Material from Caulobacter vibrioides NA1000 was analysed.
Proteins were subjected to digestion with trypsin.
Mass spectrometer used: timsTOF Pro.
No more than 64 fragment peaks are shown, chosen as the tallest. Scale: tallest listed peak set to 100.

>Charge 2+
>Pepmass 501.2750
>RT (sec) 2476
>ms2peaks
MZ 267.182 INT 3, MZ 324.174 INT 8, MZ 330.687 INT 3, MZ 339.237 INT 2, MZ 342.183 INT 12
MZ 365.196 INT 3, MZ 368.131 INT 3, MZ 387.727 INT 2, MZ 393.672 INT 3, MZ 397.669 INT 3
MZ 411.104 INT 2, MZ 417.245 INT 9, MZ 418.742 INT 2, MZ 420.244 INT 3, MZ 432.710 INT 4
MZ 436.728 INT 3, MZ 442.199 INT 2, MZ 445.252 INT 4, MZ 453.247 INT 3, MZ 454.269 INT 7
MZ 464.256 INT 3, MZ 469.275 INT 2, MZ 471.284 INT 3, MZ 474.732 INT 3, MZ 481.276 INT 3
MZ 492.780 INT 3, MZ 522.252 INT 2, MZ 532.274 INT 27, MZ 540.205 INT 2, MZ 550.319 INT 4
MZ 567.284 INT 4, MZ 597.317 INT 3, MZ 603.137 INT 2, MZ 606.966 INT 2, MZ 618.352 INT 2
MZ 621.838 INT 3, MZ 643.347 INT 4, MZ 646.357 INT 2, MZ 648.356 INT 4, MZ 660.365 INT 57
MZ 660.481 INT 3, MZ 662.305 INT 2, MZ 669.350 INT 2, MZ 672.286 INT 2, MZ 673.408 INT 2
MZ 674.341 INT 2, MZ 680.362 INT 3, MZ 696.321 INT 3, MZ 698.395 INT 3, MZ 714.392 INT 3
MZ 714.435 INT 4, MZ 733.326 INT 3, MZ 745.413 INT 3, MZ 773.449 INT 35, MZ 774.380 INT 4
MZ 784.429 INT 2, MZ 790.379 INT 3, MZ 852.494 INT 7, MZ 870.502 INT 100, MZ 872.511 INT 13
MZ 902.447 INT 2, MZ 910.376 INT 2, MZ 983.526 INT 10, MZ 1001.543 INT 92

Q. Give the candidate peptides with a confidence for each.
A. MPLKDIER
Posterior probability: 0.99

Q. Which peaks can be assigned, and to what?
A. 870.502 y7, 1001.543 precursor, 660.365 y5, 773.449 y6, 532.274 y4, 342.183 b3, 417.245 y3, 324.174 b3-H2O, 852.494 y7-H2O, 698.395 b6, 330.687 y5^2, 339.237 int(PLK)

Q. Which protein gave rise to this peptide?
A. DNA-directed RNA polymerase subunit beta' (rpoC, Q9AAU1), residues 131 to 138.